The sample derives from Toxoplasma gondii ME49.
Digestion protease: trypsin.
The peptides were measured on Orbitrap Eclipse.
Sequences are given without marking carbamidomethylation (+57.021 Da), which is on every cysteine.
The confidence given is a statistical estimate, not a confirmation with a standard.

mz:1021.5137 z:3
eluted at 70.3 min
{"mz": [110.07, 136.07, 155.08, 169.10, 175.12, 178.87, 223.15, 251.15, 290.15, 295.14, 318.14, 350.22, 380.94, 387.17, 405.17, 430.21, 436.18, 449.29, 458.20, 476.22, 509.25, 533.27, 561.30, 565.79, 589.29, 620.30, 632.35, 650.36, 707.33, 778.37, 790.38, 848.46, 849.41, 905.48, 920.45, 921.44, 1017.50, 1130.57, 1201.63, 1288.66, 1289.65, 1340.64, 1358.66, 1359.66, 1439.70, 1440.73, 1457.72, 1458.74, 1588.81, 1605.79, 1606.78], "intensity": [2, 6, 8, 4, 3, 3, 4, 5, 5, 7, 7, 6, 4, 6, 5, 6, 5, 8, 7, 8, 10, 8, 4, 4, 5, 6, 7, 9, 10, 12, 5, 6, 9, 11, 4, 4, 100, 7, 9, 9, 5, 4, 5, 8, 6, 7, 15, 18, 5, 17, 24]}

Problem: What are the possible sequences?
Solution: HLVVSNPTGPPDGSVPGYSALPAAASSPSSSR 0.99

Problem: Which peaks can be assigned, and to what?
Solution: 110.07 is imm(H) | 136.07 is imm(Y) | 155.08 is int(GP) | 169.10 is int(PA) | 175.12 is y1 | 223.15 is a2 | 251.15 is b2 | 318.14 is int(PGY) | 350.22 is b3 | 449.29 is b4 | 509.25 is y11²⁺ | 533.27 is y5 | 565.79 is y12²⁺ | 589.29 is int(PGYSAL) | 620.30 is y6 | 632.35 is b6-H2O | 650.36 is b6 | 707.33 is y7 | 778.37 is y8 | 848.46 is b8 | 849.41 is y9 | 905.48 is b9 | 920.45 is y10 | 1017.50 is y11 | 1130.57 is y12 | 1201.63 is y13 | 1288.66 is y14 | 1340.64 is b14-H2O | 1358.66 is b14 | 1439.70 is b15-H2O | 1440.73 is b15-NH3 | 1457.72 is b15 | 1458.74 is b15 M+1 | 1605.79 is y17 | 1606.78 is y17 M+1

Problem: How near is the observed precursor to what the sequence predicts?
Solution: The error is +2.9 ppm relative to the theoretical m/z of 1021.5108.

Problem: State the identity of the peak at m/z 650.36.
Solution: The annotation at m/z 650.36 is b6, which stands for the first 6 residues (HLVVSN), charge 1+.

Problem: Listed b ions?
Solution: b2, b3, b4, b6, b8, b9, b14 and b15.

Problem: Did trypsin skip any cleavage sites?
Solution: No site was missed.